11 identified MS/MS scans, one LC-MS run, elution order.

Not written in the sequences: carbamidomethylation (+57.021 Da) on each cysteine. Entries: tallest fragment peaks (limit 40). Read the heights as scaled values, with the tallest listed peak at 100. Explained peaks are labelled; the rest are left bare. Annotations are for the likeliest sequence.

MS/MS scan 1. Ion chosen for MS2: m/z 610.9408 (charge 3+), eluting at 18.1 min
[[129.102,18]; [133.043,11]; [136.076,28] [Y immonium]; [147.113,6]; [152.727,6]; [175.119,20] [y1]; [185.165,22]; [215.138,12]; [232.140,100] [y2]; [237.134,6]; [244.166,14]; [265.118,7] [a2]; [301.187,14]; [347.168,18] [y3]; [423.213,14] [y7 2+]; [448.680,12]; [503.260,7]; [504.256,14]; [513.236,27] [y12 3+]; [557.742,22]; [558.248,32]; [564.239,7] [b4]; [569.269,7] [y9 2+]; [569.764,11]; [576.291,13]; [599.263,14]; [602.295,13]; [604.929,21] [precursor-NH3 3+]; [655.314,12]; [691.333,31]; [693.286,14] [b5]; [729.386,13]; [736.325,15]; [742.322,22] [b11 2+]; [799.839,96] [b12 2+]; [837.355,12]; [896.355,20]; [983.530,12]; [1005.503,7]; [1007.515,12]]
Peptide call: YERDEYENLRDDGR with an M+1 precursor
Estimated confidence: 90%
Mods: none | Theoretical neutral mass: 1828.7976 Da | Protein's organism: Psylliodes chrysocephalus

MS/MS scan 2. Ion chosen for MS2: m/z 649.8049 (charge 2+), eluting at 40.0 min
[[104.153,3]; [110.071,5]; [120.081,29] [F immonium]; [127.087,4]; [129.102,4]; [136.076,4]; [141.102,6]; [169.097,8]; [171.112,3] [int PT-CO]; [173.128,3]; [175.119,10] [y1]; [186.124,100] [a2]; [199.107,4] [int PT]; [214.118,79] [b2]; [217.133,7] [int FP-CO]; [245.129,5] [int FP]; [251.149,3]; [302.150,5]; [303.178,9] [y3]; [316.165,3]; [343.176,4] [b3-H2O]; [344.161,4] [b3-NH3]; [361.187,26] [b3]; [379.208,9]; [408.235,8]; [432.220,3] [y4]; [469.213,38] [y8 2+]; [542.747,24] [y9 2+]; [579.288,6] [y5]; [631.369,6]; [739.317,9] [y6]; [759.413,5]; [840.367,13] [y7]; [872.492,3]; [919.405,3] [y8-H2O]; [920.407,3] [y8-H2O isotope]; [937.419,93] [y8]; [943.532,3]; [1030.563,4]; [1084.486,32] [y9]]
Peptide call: NVFPTCFEGAR with an M+1 precursor
Estimated confidence: 99%
Mods: only the fixed ones | Theoretical neutral mass: 1296.5921 Da | Protein's organism: Psylliodes chrysocephalus

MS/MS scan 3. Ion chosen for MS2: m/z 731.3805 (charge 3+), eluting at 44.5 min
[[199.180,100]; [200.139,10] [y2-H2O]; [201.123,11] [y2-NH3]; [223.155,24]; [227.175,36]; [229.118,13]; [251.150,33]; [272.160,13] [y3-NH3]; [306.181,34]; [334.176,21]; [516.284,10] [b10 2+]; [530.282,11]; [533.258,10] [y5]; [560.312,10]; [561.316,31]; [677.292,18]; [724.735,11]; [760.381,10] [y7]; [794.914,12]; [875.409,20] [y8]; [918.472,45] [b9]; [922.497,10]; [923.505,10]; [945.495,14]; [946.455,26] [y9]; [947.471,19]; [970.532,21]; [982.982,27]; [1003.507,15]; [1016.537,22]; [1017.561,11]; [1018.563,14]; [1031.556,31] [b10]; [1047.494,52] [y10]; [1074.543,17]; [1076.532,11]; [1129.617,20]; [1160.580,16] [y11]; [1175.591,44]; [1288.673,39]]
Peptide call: KIISSSGMNIITADNLDEAAK with an M+1 precursor
Estimated confidence: 90%
Mods: none | Theoretical neutral mass: 2190.1202 Da

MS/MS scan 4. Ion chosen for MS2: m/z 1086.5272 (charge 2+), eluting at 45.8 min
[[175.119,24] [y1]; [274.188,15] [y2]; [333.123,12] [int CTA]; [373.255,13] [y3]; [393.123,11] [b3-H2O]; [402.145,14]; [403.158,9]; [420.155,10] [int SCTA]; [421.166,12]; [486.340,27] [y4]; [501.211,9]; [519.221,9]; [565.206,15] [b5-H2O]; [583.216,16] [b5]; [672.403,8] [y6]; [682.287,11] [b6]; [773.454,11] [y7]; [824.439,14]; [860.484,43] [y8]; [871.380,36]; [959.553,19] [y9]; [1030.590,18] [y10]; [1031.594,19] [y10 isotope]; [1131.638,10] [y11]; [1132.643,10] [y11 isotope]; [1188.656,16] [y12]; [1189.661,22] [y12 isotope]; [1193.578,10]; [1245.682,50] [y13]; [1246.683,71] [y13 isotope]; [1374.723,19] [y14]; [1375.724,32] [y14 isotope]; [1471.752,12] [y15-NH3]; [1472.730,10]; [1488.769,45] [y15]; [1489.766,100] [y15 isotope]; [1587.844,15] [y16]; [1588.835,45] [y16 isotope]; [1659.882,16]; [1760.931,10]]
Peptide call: YSCTAVNEGGTAVSTADLVVR with an M+2 precursor
Estimated confidence: 90%
Lower-ranked matches: YSCTAVN(+0.98)EGGTAVSTADLVVR with an M+1 precursor, 5%
Either deamidation, or the instrument picked a heavier isotope.
Mods: only the fixed ones | Theoretical neutral mass: 2169.0372 Da | Protein's organism: Psylliodes chrysocephalus

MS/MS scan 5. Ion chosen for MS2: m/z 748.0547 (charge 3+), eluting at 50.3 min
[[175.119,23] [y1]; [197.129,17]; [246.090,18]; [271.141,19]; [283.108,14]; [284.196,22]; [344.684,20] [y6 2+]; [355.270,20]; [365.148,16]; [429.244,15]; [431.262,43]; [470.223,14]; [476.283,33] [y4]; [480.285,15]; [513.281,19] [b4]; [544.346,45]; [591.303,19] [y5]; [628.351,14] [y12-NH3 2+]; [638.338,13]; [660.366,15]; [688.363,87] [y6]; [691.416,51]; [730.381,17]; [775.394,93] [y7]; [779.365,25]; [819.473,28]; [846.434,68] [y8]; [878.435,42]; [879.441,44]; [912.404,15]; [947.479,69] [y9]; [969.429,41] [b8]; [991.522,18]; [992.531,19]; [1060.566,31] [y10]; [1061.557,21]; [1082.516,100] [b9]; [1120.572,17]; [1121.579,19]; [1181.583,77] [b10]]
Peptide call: VIYHPDEDLVLTASPDSTIR with an M+1 precursor
Estimated confidence: 99%
Mods: none | Theoretical neutral mass: 2240.1325 Da | Protein's organism: Psylliodes chrysocephalus

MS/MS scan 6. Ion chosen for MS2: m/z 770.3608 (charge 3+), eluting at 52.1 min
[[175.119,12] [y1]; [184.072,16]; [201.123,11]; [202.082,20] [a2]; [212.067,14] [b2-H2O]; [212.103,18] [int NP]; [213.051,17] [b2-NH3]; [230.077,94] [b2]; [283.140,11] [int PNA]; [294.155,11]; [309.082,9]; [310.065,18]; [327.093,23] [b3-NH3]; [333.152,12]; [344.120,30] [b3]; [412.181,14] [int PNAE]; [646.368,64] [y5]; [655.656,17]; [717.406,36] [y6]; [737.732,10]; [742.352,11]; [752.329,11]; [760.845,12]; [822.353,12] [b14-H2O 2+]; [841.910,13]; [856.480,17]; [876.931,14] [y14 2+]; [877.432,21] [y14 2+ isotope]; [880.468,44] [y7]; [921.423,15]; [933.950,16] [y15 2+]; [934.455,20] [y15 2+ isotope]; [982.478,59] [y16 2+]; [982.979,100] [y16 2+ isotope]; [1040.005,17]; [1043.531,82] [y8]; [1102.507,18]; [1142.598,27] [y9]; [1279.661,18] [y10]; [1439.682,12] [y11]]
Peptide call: NDNPNAELCHVYYAPLNFR with an M+2 precursor
Estimated confidence: 99%
Mods: only the fixed ones | Theoretical neutral mass: 2306.0539 Da | Protein's organism: Psylliodes chrysocephalus

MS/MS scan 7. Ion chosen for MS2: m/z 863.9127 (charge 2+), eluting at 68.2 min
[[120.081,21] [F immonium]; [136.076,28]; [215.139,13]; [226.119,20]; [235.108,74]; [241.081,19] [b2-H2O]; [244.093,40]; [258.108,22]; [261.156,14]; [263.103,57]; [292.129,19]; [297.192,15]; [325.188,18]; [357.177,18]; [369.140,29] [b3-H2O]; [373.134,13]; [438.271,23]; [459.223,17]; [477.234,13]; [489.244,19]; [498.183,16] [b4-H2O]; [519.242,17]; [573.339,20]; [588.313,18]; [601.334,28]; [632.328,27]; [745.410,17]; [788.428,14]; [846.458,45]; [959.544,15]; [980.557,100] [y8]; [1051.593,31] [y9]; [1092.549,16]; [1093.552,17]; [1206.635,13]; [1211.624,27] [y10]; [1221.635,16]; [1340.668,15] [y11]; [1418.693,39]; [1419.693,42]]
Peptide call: EEQECAPSFTFLLR
Estimated confidence: 90%
Mods: only the fixed ones | Theoretical neutral mass: 1725.8032 Da | Protein's organism: Psylliodes chrysocephalus

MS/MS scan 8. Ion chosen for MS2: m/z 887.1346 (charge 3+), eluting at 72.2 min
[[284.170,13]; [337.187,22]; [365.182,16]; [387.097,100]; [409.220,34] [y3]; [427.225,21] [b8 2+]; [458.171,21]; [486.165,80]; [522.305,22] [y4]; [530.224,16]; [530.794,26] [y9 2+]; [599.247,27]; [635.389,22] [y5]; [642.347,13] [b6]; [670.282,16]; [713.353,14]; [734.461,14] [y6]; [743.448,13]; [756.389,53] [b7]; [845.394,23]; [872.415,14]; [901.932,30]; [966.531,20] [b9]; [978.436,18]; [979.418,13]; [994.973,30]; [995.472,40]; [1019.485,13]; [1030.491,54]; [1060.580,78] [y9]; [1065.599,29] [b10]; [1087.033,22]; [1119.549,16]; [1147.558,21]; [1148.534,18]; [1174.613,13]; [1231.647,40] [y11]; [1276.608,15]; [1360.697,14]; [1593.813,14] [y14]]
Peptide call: KVDAEVNPLVSFQGNPNDVLIFSR with an M+1 precursor
Estimated confidence: 98%
Mods: none | Theoretical neutral mass: 2657.3813 Da | Protein's organism: Psylliodes chrysocephalus

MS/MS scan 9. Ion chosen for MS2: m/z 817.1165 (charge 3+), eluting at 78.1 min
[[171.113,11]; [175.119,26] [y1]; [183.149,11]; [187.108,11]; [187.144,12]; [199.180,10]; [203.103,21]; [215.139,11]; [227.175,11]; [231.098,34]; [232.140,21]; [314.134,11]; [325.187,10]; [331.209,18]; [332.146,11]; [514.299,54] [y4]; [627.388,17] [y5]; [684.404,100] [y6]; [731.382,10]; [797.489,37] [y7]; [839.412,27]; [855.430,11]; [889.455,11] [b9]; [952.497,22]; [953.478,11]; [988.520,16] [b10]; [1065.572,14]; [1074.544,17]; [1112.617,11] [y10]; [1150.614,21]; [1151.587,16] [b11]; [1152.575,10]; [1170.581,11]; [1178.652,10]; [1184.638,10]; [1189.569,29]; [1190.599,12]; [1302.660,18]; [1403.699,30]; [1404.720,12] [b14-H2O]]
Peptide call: LKTEMGTGAVYLASDLLGLPLER with an M+2 precursor
Estimated confidence: 90%
Mods: none | Theoretical neutral mass: 2446.3141 Da | Protein's organism: Psylliodes chrysocephalus

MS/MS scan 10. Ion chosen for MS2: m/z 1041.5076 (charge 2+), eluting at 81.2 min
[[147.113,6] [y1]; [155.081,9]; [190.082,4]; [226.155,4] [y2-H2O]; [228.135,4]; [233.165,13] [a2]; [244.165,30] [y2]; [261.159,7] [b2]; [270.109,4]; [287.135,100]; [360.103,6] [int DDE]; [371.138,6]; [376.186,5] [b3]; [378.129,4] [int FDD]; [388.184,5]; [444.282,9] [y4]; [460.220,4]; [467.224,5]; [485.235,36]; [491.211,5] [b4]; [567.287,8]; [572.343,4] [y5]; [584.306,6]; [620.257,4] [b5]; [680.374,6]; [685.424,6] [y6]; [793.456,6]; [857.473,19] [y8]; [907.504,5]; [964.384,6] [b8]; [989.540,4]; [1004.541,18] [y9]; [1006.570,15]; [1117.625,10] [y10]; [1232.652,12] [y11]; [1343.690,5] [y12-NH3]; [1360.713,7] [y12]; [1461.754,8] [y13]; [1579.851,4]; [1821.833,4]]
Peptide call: LFDDETQDLFGDLQSLPK with an M+1 precursor
Estimated confidence: 99%
Mods: none | Theoretical neutral mass: 2080.0001 Da | Protein's organism: Psylliodes chrysocephalus

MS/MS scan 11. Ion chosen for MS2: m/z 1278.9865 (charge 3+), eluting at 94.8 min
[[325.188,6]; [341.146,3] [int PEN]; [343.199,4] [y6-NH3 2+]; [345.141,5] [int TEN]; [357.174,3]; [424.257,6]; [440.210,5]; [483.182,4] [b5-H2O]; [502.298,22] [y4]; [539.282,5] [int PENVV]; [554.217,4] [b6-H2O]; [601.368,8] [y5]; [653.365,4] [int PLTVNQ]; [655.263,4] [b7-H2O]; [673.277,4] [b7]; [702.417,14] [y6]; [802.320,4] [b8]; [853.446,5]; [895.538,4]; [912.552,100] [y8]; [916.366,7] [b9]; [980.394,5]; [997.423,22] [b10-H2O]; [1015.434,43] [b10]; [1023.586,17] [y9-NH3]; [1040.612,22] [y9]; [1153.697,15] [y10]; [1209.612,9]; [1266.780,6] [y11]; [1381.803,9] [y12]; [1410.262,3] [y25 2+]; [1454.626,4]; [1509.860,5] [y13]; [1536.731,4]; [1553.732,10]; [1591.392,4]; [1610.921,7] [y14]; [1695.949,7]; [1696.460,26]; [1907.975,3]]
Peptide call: EAQGDATENVPENVVSNIENLTQDLLQPLTVNQIK with an M+1 precursor
Estimated confidence: 90%
Mods: none | Theoretical neutral mass: 3832.9331 Da | Protein's organism: Psylliodes chrysocephalus

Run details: Organism of origin: Psylliodes chrysocephalus. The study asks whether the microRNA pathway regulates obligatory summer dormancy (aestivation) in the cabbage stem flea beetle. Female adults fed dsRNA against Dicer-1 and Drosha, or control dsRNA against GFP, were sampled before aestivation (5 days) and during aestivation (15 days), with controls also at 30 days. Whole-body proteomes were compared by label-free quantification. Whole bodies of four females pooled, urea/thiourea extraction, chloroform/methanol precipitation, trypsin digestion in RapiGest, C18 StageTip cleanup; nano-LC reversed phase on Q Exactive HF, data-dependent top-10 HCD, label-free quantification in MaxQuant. Conditions of this sample: material: whole body, adult females (pool of 4). Protein digestion was performed with trypsin. The data were collected using HCD fragmentation.